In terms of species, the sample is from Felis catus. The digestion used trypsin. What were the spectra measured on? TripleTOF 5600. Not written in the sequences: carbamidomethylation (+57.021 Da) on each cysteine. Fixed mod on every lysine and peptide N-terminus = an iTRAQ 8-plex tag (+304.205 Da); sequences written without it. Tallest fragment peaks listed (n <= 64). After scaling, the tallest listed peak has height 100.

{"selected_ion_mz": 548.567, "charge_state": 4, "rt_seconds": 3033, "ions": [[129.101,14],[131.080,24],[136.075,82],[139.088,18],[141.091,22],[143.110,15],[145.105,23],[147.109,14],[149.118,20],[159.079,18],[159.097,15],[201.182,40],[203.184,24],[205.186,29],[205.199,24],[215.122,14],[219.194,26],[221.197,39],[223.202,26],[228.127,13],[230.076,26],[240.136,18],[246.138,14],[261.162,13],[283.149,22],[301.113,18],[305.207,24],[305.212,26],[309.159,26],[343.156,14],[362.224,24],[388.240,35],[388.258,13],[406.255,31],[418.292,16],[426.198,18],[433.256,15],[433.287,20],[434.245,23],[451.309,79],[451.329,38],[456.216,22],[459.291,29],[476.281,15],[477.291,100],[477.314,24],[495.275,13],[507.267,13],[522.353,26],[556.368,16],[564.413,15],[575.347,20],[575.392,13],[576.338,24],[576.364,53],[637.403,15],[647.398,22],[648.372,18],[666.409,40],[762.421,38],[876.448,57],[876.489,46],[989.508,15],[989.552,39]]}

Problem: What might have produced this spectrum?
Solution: TAVADNLLFYLGSAK
Certainty: almost certain, 99%

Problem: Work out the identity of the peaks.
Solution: 136.075 (immonium Y), 301.113 (int ADN), 305.212 (cleaved tag), 406.255 (b1), 459.291 (b2-H2O), 477.291 (b2), 522.353 (y2), 576.364 (b3), 647.398 (b4), 666.409 (y4), 762.421 (b5), 876.489 (b6), 989.552 (b7)

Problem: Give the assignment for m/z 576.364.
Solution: The ion at m/z 576.364 is b3, corresponding to the first 3 residues (TAV), charge 1+.

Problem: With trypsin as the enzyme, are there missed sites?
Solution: None.

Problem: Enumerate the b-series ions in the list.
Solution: b1, b2, b3, b4, b5, b6 and b7.

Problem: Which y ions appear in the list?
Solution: y2 and y4.